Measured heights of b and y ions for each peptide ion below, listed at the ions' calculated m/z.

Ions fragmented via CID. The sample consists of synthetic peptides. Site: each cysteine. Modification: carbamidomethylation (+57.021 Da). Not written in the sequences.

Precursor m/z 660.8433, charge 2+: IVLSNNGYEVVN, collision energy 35
213.16, 0.08 b2
232.13, 0.12 y2
326.24, 0.13 b3
331.20, 0.05 y3
413.28, 0.08 b4
460.24, 0.24 y4
527.32, 0.16 b5
623.30, 0.16 y5
641.36, 0.19 b6
680.33, 0.09 y6
698.38, 0.05 b7
794.37, 0.10 y7
861.45, 0.31 b8
908.41, 0.05 y8
990.49, 0.24 b9
995.44, 0.15 y9
1089.56, 0.79 b10
1108.53, 0.01 y10
1188.63, 1.00 b11
1207.60, 0.01 y11

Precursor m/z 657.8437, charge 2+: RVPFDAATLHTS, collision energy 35
207.10, 0.01 y2
256.18, 0.02 b2
315.17, 0.02 y6++
344.16, 0.10 y3
353.23, 0.01 b3
379.20, 0.01 b7++
408.20, 0.01 y8++
429.73, 0.04 b8++
457.24, 0.02 y4
486.27, 0.01 b9++
500.30, 0.01 b4
530.26, 0.01 y10++
554.80, 0.75 b10++
558.29, 0.03 y5
579.79, 0.01 y11++
605.32, 1.00 b11++
615.32, 0.33 b5
629.33, 0.05 y6
686.36, 0.03 b6
700.36, 0.15 y7
757.40, 0.08 b7
815.39, 0.02 y8
858.45, 0.13 b8
962.46, 0.01 y9
971.53, 0.70 b9
1059.51, 0.04 y10
1108.59, 0.04 b10
1158.58, 0.01 y11
1209.64, 0.01 b11

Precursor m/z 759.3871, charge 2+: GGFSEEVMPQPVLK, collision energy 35
260.20, 0.03 y2
262.12, 0.01 b3
349.15, 0.01 b4
359.27, 0.01 y3
456.27, 0.20 y8++
456.32, 0.20 y4
478.19, 0.03 b5
584.38, 0.02 y5
585.32, 0.01 y10++
607.24, 0.06 b6
628.83, 0.02 y11++
681.43, 1.00 y6
702.37, 0.03 y12++
706.30, 0.35 b7
730.88, 0.01 y13++
812.47, 0.60 y7
837.34, 0.62 b8
911.54, 0.18 y8
934.40, 0.02 b9
1040.58, 0.11 y9
1062.46, 0.20 b10
1159.51, 0.01 b11
1169.62, 0.03 y10
1256.66, 0.01 y11
1258.58, 0.07 b12
1371.66, 0.11 b13

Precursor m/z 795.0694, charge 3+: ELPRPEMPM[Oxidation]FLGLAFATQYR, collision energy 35
233.62, 0.01 y3++
243.13, 0.01 b2
284.15, 0.01 y4++
297.17, 0.01 b5++
338.18, 0.42 y2
340.19, 0.01 b3
361.70, 0.01 b6++
393.20, 0.01 y6++
427.22, 0.01 b7++
428.72, 0.01 y7++
466.24, 0.37 y3
475.74, 0.01 b8++
485.26, 0.03 y8++
496.29, 0.03 b4
513.77, 0.03 y9++
549.26, 0.07 b9++
567.29, 0.83 y4
570.31, 0.03 y10++
593.34, 0.01 b5
622.79, 0.17 b10++
638.33, 0.58 y5
643.85, 0.05 y11++
679.34, 0.50 b11++
717.37, 0.02 y12++
722.38, 0.04 b6
764.39, 1.00 b13++
765.89, 0.37 y13++
785.39, 0.92 y6
799.91, 0.12 b14++
831.41, 0.01 y14++
853.42, 0.03 b7
856.43, 0.52 y7
944.46, 0.03 y16++
969.52, 0.09 y8
1022.51, 0.02 y17++
1026.54, 0.31 y9
1071.04, 0.06 y18++
1097.51, 0.06 b9
1127.58, 0.01 y19++
1139.62, 0.06 y10
1244.58, 0.03 b10
1286.69, 0.03 y11
1357.66, 0.03 b11
1414.69, 0.01 b12
1433.72, 0.01 y12
1527.77, 0.01 b13
1598.81, 0.01 b14

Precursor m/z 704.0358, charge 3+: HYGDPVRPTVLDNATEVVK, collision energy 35
246.18, 0.01 y2
288.17, 0.01 y5++
301.13, 0.14 b2
335.15, 0.01 b6++
345.25, 0.01 y3
358.15, 0.01 b3
380.71, 0.01 y7++
413.20, 0.02 b7++
438.23, 0.01 y8++
473.18, 0.26 b4
474.29, 0.07 y4
494.77, 0.01 y9++
512.25, 0.01 b9++
544.30, 0.01 y10++
561.79, 0.02 b10++
570.23, 0.01 b5
575.34, 0.01 y5
594.83, 0.01 y11++
618.33, 0.02 b11++
643.35, 0.01 y12++
646.38, 0.01 y6
669.30, 0.01 b6
675.84, 0.08 b12++
721.40, 0.01 y13++
732.87, 0.02 b13++
760.42, 0.07 y7
768.38, 0.03 b14++
770.94, 0.01 y14++
818.91, 0.01 b15++
819.46, 1.00 y15++
825.40, 0.01 b7
875.45, 0.04 y8
876.98, 0.03 y16++
883.43, 0.13 b16++
922.45, 0.01 b8
932.96, 0.12 b17++
982.50, 0.07 b18++
987.02, 0.43 y18++
988.53, 0.19 y9
1023.50, 0.01 b9
1087.60, 0.01 y10
1122.57, 0.01 b10
1188.65, 0.01 y11
1235.65, 0.01 b11
1285.70, 0.02 y12
1350.68, 0.01 b12
1535.76, 0.01 b14
1637.92, 0.01 y15
1765.85, 0.01 b16

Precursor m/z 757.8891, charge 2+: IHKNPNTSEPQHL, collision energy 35
251.15, 0.29 b2
269.16, 0.09 y2
379.25, 0.14 b3
397.22, 0.01 y3
446.74, 0.01 b8++
493.29, 0.29 b4
494.27, 0.40 y4
511.26, 0.01 b9++
511.75, 0.01 y9++
559.78, 0.01 b10++
568.77, 0.02 y10++
590.34, 0.01 b5
623.31, 0.06 y5
623.81, 0.06 b11++
632.82, 0.51 y11++
692.34, 0.35 b12++
701.35, 0.59 y12++
704.38, 0.04 b6
710.35, 0.10 y6
805.43, 0.04 b7
811.39, 0.07 y7
892.46, 0.07 b8
925.44, 0.05 y8
1021.51, 0.47 b9
1022.49, 1.00 y9
1118.56, 0.07 b10
1136.53, 0.68 y10
1246.62, 0.16 b11
1264.63, 0.48 y11
1383.68, 0.01 b12
1401.69, 0.01 y12

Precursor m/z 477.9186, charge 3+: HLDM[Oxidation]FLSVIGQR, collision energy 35
152.09, 0.01 y2++
175.12, 0.02 y1
237.15, 0.04 y4++
251.15, 0.02 b2
257.11, 0.01 b4++
286.68, 0.04 y5++
303.18, 0.06 y2
330.20, 0.08 y6++
330.64, 0.08 b5++
360.20, 0.69 y3
366.18, 0.01 b3
386.74, 0.02 y7++
387.19, 0.34 b6++
430.70, 0.13 b7++
460.27, 0.14 y8++
473.28, 0.34 y4
513.21, 0.03 b4
533.79, 0.01 y9++
536.78, 1.00 b9++
565.29, 0.10 b10++
572.35, 0.06 y5
629.32, 0.04 b11++
647.84, 0.01 y11++
659.38, 0.26 y6
660.28, 0.16 b5
773.37, 0.09 b6
860.40, 0.03 b7
959.47, 0.12 b8
1072.55, 0.01 b9

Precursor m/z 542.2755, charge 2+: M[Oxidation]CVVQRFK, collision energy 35
294.18, 0.15 y2
308.07, 0.47 b2
339.21, 0.01 y5++
388.74, 0.02 y6++
395.69, 0.19 b6++
407.14, 0.66 b3
450.28, 0.38 y3
469.22, 0.17 b7++
506.21, 0.27 b4
578.34, 0.54 y4
634.27, 0.05 b5
677.41, 1.00 y5
776.48, 0.55 y6
790.37, 0.20 b6
936.51, 0.06 y7
937.44, 0.24 b7

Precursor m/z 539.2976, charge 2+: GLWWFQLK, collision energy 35
171.11, 0.03 b2
260.20, 0.06 y2
268.17, 0.01 y4++
357.19, 0.14 b3
361.21, 0.01 y5++
388.26, 0.05 y3
454.24, 1.00 y6++
510.79, 0.17 y7++
535.32, 0.06 y4
543.27, 0.01 b4
690.34, 0.06 b5
721.40, 0.38 y5
818.40, 0.05 b6
907.48, 0.23 y6
931.48, 0.06 b7
1020.57, 0.01 y7